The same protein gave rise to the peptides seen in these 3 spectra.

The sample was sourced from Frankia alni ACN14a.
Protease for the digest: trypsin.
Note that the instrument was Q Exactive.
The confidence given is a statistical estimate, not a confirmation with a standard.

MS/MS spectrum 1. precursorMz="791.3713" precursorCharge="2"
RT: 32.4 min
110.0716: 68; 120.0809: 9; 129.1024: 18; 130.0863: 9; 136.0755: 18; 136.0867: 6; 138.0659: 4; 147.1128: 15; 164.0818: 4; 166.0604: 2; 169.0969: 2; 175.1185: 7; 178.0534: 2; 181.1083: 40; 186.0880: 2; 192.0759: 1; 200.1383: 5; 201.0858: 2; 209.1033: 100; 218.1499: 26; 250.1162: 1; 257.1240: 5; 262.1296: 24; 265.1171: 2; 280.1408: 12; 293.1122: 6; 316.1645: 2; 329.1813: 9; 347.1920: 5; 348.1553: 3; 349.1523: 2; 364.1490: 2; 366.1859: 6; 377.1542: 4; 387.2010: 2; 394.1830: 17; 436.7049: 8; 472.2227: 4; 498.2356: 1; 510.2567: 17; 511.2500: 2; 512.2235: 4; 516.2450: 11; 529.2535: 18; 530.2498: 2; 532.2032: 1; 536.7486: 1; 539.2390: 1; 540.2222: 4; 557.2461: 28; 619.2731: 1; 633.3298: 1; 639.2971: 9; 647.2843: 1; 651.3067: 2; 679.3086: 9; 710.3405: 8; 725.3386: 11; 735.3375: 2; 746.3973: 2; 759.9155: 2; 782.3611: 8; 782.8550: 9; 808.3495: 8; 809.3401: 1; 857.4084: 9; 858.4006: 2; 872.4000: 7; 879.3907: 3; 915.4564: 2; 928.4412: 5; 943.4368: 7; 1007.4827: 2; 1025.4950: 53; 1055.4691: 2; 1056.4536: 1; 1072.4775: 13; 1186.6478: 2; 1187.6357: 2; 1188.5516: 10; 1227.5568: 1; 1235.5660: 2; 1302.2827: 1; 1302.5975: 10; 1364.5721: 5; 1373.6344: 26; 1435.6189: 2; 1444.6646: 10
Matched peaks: 147.1128 is y1 +K, 218.1499 is y2 +A, 347.1920 is y3 +E, 510.2567 is y4 +Y, 639.2971 is y5 +E, 710.3405 is y6 +A, 857.4084 is y7 +F, 928.4412 is y8 +A, 1025.4950 is y9 +P, 1188.5516 is y10 +Y, 1302.5975 is y11 +N, 1373.6344 is y12 +A, 1444.6646 is y13 +A, 209.1033 is b2 +HA, 280.1408 is b3 +A, 394.1830 is b4 +N, 557.2461 is b5 +Y, 725.3386 is b7 +PA, 872.4000 is b8 +F, 436.7049 is b8^2+, 943.4368 is b9 +A, 472.2227 is b9^2+, 1072.4775 is b10 +E, 536.7486 is b10^2+, 1235.5660 is b11 +Y, 1364.5721 is b12 +E, 1435.6189 is b13 +A, 129.1024 is y1-H2O, 130.0863 is y1-NH3, 200.1383 is y2-H2O, 329.1813 is y3-H2O, 1007.4827 is y9-H2O, 262.1296 is b3-H2O, 377.1542 is b4-NH3, 539.2390 is b5-H2O, 540.2222 is b5-NH3, 1055.4691 is b10-NH3, 181.1083 is a2, 366.1859 is a4, 529.2535 is a5, 782.3611 is p-H2O^2+, 782.8550 is p-NH3^2+, 169.0969 is internal PA, 186.0880 is internal AN, 201.0858 is internal AE, 257.1240 is internal AAN, 265.1171 is internal EY-CO, 293.1122 is internal EY, 316.1645 is internal PAF, 348.1553 is internal FAE, 349.1523 is internal ANY, 364.1490 is internal AEY, 387.2010 is internal PAFA, 516.2450 is internal PAFAE, 679.3086 is internal PAFAEY, 110.0716 is imm(H), 120.0809 is imm(F), 136.0755 is imm(Y)
Likeliest peptide: HAANYPAFAEYEAK (very high)

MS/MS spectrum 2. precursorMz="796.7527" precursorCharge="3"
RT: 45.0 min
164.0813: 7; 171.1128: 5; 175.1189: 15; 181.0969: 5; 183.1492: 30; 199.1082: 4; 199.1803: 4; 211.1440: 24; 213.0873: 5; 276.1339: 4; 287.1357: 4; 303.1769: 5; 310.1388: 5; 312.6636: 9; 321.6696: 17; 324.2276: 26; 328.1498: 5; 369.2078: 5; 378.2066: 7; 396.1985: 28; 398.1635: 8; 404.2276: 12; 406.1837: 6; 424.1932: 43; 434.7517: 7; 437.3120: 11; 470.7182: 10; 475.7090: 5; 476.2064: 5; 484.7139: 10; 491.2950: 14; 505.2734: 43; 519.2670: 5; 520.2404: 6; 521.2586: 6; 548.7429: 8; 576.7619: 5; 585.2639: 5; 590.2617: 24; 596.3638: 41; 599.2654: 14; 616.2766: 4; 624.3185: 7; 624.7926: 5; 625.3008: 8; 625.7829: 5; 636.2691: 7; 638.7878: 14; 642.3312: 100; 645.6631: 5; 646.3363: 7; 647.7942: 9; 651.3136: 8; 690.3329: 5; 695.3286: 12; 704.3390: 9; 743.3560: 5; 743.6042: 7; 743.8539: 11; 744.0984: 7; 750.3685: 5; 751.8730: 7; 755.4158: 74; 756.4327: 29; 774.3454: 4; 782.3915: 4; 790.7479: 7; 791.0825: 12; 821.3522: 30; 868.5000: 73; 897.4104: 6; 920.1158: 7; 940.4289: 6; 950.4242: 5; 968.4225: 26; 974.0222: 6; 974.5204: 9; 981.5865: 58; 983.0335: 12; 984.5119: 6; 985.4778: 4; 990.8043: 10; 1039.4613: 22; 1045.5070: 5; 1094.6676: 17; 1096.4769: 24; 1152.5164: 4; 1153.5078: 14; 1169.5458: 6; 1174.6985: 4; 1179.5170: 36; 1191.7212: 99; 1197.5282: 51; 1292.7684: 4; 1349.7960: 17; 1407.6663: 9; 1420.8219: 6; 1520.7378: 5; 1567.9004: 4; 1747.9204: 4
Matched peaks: 175.1189 is y1 +R, 303.1769 is y3 +GA, 404.2276 is y4 +T, 505.2734 is y5 +T, 642.3312 is y6 +H, 321.6696 is y6^2+, 755.4158 is y7 +L, 378.2066 is y7^2+, 868.5000 is y8 +L, 434.7517 is y8^2+, 981.5865 is y9 +L, 491.2950 is y9^2+, 1094.6676 is y10 +I, 1191.7212 is y11 +P, 596.3638 is y11^2+, 1292.7684 is y12 +T, 1349.7960 is y13 +G, 1420.8219 is y14 +A, 1567.9004 is y15 +F, 983.0335 is y19^2+, 287.1357 is b4, 424.1932 is b5 +H, 636.2691 is b7 +PD, 821.3522 is b9 +GQ, 968.4225 is b10 +F, 484.7139 is b10^2+, 1039.4613 is b11 +A, 1096.4769 is b12 +G, 548.7429 is b12^2+, 1197.5282 is b13 +T, 599.2654 is b13^2+, 647.7942 is b14^2+ +P, 1407.6663 is b15 +I, 704.3390 is b15^2+, 1520.7378 is b16 +L, 624.3185 is y6-H2O, 625.3008 is y6-NH3, 312.6636 is y6-H2O^2+, 369.2078 is y7-H2O^2+, 1174.6985 is y11-NH3, 974.0222 is y19-H2O^2+, 974.5204 is y19-NH3^2+, 406.1837 is b5-H2O, 475.7090 is b10-H2O^2+, 476.2064 is b10-NH3^2+, 1179.5170 is b13-H2O, 590.2617 is b13-H2O^2+, 638.7878 is b14-H2O^2+, 695.3286 is b15-H2O^2+, 751.8730 is b16-H2O^2+, 984.5119 is b20-NH3^2+, 396.1985 is a5, 940.4289 is a10, 790.7479 is p-H2O^3+, 791.0825 is p-NH3^3+, 171.1128 is internal TP-CO, 181.0969 is internal TP-H2O, 183.1492 is internal PI-CO, 199.1082 is internal TP, 211.1440 is internal PI, 213.0873 is internal PD, 276.1339 is internal QF, 324.2276 is internal PIL, 437.3120 is internal PILL, 616.2766 is internal PDGQFA
Likeliest peptide: ATGGHPDGQFAGTPILLLHTTGAR (very high)

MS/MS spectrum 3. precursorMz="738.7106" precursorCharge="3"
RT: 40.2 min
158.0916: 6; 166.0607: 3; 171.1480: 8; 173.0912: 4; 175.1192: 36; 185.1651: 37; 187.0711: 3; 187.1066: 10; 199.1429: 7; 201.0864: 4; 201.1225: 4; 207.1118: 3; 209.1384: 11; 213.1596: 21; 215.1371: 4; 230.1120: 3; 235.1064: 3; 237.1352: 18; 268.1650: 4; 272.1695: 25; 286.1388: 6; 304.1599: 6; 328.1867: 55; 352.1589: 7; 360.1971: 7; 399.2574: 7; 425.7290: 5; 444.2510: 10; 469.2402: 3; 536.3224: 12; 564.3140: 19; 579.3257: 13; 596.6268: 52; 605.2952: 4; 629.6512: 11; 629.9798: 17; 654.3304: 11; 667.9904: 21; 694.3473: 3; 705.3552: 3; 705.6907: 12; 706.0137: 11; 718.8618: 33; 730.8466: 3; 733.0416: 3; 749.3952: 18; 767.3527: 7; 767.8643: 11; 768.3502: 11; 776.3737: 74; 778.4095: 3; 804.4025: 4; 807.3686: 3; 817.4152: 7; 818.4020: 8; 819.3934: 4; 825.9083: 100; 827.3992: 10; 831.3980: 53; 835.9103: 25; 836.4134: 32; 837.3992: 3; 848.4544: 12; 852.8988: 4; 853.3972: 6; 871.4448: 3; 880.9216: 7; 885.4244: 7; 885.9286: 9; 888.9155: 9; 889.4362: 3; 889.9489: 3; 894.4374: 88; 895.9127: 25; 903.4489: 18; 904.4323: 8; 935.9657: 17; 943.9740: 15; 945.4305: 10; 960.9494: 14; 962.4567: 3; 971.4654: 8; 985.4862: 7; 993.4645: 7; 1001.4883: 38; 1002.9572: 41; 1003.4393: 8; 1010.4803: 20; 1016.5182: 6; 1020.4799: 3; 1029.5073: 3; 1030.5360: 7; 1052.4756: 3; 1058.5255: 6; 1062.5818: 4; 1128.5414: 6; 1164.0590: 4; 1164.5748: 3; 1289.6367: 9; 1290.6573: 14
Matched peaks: 175.1192 is y1 +R, 579.3257 is y5, 694.3473 is y6 +D, 425.7290 is y7^2+ +R, 718.8618 is y13^2+, 776.3737 is y14^2+ +D, 825.9083 is y15^2+ +V, 894.4374 is y16^2+ +H, 943.9740 is y17^2+ +V, 629.6512 is y17^3+, 1001.4883 is y18^2+ +D, 667.9904 is y18^3+, 705.6907 is y19^3+ +L, 213.1596 is b2 +VL, 328.1867 is b3 +D, 564.3140 is b5 +VH, 778.4095 is b7 +VD, 818.4020 is b15^2+, 903.4489 is b17^2+ +AV, 158.0916 is y1-NH3, 767.8643 is y14-NH3^2+, 885.4244 is y16-H2O^2+, 885.9286 is y16-NH3^2+, 889.4362 is b8-H2O, 185.1651 is a2, 536.3224 is a5, 733.0416 is p-NH3^3+, 173.0912 is internal AE-CO, 187.0711 is internal DA, 201.0864 is internal AE, 201.1225 is internal VT, 207.1118 is internal YA-CO, 209.1384 is internal VH-CO, 230.1120 is internal TGA, 235.1064 is internal YA, 237.1352 is internal VH, 286.1388 is internal DAV, 352.1589 is internal DVH, 629.9798 is y17^3+ 13C
Likeliest peptide: VLDVHVDEVTGAERDAVYAR (very high)

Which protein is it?
Uncharacterized protein (FRAAL1295, Q0RR66).

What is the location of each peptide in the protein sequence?
ATGGHPDGQFAGTPILLLHTTGAR (26-49), VLDVHVDEVTGAERDAVYAR (100-119), HAANYPAFAEYEAK (120-133).

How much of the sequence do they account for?
58 of 149 amino acid residues (39%).